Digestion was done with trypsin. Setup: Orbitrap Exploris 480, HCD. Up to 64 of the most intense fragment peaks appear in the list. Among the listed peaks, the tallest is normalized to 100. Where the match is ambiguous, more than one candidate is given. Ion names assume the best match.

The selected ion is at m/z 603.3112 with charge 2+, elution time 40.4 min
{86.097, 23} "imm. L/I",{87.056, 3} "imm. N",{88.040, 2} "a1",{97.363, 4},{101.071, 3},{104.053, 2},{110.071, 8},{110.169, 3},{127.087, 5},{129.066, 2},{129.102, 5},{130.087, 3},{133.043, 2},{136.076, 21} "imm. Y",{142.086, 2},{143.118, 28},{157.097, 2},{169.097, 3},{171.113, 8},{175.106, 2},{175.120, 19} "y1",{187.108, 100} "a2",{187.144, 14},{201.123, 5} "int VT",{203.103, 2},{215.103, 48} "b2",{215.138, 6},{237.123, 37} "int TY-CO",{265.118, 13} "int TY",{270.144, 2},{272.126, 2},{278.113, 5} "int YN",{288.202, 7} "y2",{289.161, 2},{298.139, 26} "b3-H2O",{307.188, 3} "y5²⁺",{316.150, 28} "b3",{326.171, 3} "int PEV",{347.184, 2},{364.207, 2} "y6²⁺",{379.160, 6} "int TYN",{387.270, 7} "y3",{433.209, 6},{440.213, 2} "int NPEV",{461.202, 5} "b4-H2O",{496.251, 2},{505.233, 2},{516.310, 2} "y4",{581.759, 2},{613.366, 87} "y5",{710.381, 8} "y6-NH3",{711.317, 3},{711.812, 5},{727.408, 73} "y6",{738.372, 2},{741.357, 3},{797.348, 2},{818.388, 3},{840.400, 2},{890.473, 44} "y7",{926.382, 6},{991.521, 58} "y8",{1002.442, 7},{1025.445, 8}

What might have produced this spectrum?
  DVTYNPEVIR	99%

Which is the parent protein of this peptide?
Lytic murein transglycosylase (Pden_1653, A1B2K6), residues 80 to 89.